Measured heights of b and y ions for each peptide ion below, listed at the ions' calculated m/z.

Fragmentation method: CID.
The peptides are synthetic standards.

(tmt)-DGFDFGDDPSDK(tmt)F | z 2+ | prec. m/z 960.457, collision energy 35
345.20,5 <b1>|402.22,1 <b2>|523.34,31 <y2>|549.29,3 <b3>|638.37,2 <y3>|
664.31,37 <b4>|811.38,5 <b5>|822.46,100 <y5>|868.40,3 <b6>|877.92,7 <b12^2>|
937.48,22 <y6>|983.43,29 <b7>|1052.51,1 <y7>|1098.46,81 <b8>|1109.53,4 <y8>|
1256.60,22 <y9>|1282.54,1 <b10>|1371.63,2 <y10>|1397.57,18 <b11>|1575.72,4 <y12>

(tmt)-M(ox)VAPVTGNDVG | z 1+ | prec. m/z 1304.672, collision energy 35
377.21,4 <b1>|476.27,13 <b2>|547.31,50 <b3>|562.25,4 <y6>|644.36,3 <b4>|
743.43,39 <b5>|758.37,55 <y8>|829.41,23 <y9>|844.48,17 <b6>|901.50,7 <b7>|
928.47,5 <y10>|1015.54,18 <b8>|1130.57,100 <b9>|1229.64,76 <b10>

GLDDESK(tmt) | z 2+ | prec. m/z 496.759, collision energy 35
171.11,6 <b2>|286.14,9 <b3>|376.28,52 <y1>|401.17,15 <b4>|411.71,18 <y5^2>|
463.31,100 <y2>|468.25,5 <y6^2>|530.21,39 <b5>|592.35,24 <y3>|617.24,21 <b6>|
707.38,17 <y4>|822.40,16 <y5>

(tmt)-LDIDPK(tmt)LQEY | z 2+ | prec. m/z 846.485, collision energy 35
343.25,5 <b1>|455.27,2 <y5^2>|458.28,26 <b2>|570.86,3 <b6^2>|571.37,11 <b3>|
627.40,8 <b7^2>|675.36,2 <y9^2>|686.39,100 <b4>|691.43,17 <b8^2>|1006.58,67 <y6>|
1121.60,3 <y7>|1234.69,5 <y8>|1349.71,2 <y9>

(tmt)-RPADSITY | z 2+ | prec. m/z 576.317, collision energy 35
182.08,8 <y1>|283.13,20 <y2>|378.71,33 <b5^2>|386.27,13 <b1>|396.21,3 <y3>|
435.26,39 <b6^2>|483.32,3 <b2>|485.78,100 <b7^2>|554.36,48 <b3>|598.27,1 <y5>|
669.39,13 <b4>|756.42,8 <b5>|766.36,63 <y7>|869.50,38 <b6>|970.55,6 <b7>

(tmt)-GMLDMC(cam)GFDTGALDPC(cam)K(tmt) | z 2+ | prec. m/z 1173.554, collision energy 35
376.28,7 <y1>|418.23,2 <b2>|531.32,2 <b3>|536.31,3 <y2>|633.36,100 <y3>|
646.34,24 <b4>|748.39,5 <y4>|777.38,5 <b5>|861.47,3 <y5>|932.51,2 <y6>|
937.41,6 <b6>|989.53,4 <y7>|994.44,3 <b7>|1090.58,22 <y8>|1141.50,9 <b8>|
1205.60,3 <y9>|1256.53,30 <b9>|1352.67,1 <y10>|1357.58,4 <b10>|1409.69,4 <y11>|
1414.60,3 <b11>|1485.64,6 <b12>|1569.72,2 <y12>|1598.72,7 <b13>|1700.76,8 <y13>|
1713.75,78 <b14>|1815.79,1 <y14>

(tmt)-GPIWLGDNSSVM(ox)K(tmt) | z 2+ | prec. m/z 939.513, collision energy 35
497.33,20 <b3>|523.31,20 <y2>|683.41,40 <b4>|796.49,60 <b5>|853.51,20 <b6>|
910.49,80 <y6>|968.54,100 <b7>|1082.58,60 <b8>|1195.62,20 <y9>

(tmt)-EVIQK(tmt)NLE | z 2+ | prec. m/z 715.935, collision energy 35
359.21,47 <b1>|430.76,11 <y5^2>|458.28,37 <b2>|487.30,2 <y6^2>|528.84,45 <b5^2>|
536.83,8 <y7^2>|571.37,45 <b3>|585.87,100 <b6^2>|642.41,83 <b7^2>|699.42,27 <b4>|
732.45,24 <y4>|860.50,33 <y5>|973.59,43 <y6>|1056.68,3 <b5>|1072.66,36 <y7>